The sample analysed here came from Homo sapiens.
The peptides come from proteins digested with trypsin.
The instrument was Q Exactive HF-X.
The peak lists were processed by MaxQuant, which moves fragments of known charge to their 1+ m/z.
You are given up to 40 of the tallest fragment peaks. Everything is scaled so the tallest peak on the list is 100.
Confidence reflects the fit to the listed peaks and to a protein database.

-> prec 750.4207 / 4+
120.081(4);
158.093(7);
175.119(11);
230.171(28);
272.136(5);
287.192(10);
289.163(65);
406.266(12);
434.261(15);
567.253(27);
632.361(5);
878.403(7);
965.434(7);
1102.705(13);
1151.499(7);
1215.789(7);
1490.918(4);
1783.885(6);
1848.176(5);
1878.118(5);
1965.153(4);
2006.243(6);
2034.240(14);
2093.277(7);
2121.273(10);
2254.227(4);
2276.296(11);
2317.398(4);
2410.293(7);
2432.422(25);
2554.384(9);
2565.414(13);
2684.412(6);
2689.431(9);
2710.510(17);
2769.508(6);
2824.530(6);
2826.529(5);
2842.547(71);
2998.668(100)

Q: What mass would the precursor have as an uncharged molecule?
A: Taking the proton mass 1.00728 off the m/z and then multiplying by 4 gives 2997.654 Da.

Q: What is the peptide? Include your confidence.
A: {"[+229.1629]-GFPTIK[+229.1629]IFQK[+229.1629]GESPVDYDGGR": 0.99}

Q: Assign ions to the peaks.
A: 120.081 immonium F, 158.093 y(1)-NH3, 175.119 y(1), 230.171 tag ion, 272.136 y(3)-NH3, 287.192 b(1), 289.163 y(3), 406.266 a(2), 434.261 b(2), 567.253 y(5), 632.361 b(4), 878.403 y(8), 965.434 y(9), 1102.705 b(6), 1151.499 y(11), 1215.789 b(7), 1490.918 b(9), 1783.885 y(14), 1848.176 b(10), 2006.243 a(12), 2034.240 b(12), 2093.277 a(13), 2121.273 b(13), 2254.227 y(16), 2317.398 b(15), 2432.422 b(16), 2565.414 y(19), 2710.510 b(18), 2998.668 prec

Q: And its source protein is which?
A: Protein disulfide-isomerase A6 (PDIA6, Q15084), residues 236 to 256.

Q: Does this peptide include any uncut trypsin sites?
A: n = 2; after K6 and K10.